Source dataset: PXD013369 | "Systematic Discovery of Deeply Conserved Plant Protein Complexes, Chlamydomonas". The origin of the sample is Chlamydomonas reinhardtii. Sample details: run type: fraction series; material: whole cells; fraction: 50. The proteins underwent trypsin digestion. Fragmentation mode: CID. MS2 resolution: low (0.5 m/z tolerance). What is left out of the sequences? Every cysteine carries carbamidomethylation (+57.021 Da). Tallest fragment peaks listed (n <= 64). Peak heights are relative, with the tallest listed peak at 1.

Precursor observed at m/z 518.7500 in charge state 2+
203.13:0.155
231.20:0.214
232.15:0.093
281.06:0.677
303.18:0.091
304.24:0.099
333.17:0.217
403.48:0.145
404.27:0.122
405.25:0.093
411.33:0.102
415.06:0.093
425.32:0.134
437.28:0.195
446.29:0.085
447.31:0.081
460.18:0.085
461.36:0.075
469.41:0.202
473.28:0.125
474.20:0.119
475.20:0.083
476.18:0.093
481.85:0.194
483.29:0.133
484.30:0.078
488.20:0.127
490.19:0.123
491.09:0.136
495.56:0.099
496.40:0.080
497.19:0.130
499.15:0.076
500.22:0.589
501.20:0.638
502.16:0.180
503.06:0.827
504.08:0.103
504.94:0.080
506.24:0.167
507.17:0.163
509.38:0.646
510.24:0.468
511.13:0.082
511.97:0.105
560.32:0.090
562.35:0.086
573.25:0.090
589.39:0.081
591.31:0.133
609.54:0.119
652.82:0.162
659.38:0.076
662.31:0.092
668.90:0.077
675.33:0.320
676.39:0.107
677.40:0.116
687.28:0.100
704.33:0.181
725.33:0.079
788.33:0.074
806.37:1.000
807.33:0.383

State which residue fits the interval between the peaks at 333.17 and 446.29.
A difference of 113.12 is observed; it matches leucine or isoleucine (L/I), residue mass 113.08.

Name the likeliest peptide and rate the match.
VMMDNITGR, probability 0.99

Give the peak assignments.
{"a2": 203.13, "b2": 231.20, "y2": 232.15, "y5++": 281.06, "y3": 333.17, "y4": 446.29, "y8++": 469.41, "precursor-H2O++": 509.38, "y5": 560.32, "b5-H2O": 573.25, "b5": 591.31, "y6": 675.33, "y6 13C": 676.39, "b6-NH3": 687.28, "b6": 704.33, "y7": 806.37, "y7 13C": 807.33}

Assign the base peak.
The peak at m/z 806.37 is y7: the last 7 residues (MDNITGR), charge 1+.